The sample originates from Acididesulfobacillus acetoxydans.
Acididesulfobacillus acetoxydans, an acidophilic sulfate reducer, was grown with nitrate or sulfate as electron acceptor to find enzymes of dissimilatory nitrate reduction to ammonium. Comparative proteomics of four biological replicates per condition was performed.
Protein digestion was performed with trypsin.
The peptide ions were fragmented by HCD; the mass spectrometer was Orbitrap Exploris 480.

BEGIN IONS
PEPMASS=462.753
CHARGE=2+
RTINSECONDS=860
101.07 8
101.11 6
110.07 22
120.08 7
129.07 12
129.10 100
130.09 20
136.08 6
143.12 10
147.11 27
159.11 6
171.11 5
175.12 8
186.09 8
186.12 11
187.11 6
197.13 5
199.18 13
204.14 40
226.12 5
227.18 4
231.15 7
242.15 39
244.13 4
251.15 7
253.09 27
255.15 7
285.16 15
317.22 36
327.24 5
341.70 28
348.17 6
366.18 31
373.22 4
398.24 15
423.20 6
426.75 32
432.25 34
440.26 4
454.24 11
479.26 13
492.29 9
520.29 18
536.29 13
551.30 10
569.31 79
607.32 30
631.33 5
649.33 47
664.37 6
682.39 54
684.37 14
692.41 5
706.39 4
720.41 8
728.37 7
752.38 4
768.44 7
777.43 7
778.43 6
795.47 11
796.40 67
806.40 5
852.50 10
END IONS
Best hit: KFEFTPR, probability 99%
Modifications: none
Molecular formula: C44H65N11O11
Calculated monoisotopic mass: 923.4865 Da
Share of listed intensity explained: 16%
Cleavages seen: 5 of 6
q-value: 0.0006
Source protein: Serine--tRNA ligase (serS, A0A8S0W1T1)
Protein's organism: Acididesulfobacillus acetoxydans
Assignments: 175.12 (y1), 373.22 (y3), 520.29 (y4), 649.33 (y5), 796.40 (y6), 255.15 (y2-NH3), 101.11 (a1), 454.24 (prec-NH3²⁺), 120.08 (Imm-F)
Another precursor seems to contribute: AGLLHDIGK/2 at m/z 462.27, with 129.07 (b2), 147.11 (y1), 204.14 (y2), 242.15 (b3), 317.22 (y3), 432.25 (y4), 492.29 (b5), 569.31 (y5), 607.32 (b6), 682.39 (y6), 720.41 (b7), 777.43 (b8), 852.50 (y8)